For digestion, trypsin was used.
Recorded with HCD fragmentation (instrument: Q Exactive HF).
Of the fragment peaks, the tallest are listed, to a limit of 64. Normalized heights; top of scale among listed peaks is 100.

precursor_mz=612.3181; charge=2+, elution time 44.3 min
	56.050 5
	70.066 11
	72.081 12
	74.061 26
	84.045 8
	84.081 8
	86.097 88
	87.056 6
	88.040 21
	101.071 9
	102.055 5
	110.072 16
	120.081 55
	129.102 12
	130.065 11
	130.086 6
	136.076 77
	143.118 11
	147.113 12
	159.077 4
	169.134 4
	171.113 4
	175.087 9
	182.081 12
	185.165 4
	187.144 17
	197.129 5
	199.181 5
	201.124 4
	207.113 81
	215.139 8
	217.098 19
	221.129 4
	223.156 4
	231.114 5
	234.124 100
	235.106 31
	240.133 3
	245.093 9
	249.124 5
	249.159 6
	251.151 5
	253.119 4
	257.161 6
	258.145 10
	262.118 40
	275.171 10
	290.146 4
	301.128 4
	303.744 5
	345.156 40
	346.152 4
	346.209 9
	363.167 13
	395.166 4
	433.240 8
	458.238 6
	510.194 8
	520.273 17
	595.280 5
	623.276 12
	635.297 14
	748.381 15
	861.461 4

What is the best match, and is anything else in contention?
NFTILDSSAQK, 0.99

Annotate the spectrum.
74.061 Imm-T | 84.045 Imm-Q-NH3 | 84.081 Imm-K-NH3 | 86.097 Imm-L/I | 87.056 a1+ | 88.040 Imm-D | 101.071 Imm-Q | 120.081 Imm-F | 129.102 y1-H2O+ | 130.086 y1-NH3+ | 147.113 y1+ | 159.077 internal-SA | 187.144 internal-TI-CO | 197.129 internal-TI-H2O | 215.139 internal-TI | 221.129 internal-FT-CO | 231.114 internal-FT-H2O | 234.124 a2+ | 245.093 b2-NH3+ | 249.124 internal-FT | 257.161 y2-H2O+ | 258.145 y2-NH3+ | 262.118 b2+ | 275.171 y2+ | 345.156 b3-H2O+ | 346.209 y3+ | 363.167 b3+ | 433.240 y4+ | 458.238 b4-H2O+ | 520.273 y5+ | 635.297 y6+ | 748.381 y7+ | 861.461 y8+

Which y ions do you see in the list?
y1, y2, y3, y4, y5, y6, y7 and y8.

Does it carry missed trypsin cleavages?
No.

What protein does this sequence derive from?
ATP-dependent DNA helicase (pcrA, A0A3F3H0D4), residues 111 to 121 (not unique: other genes encoding it, 1).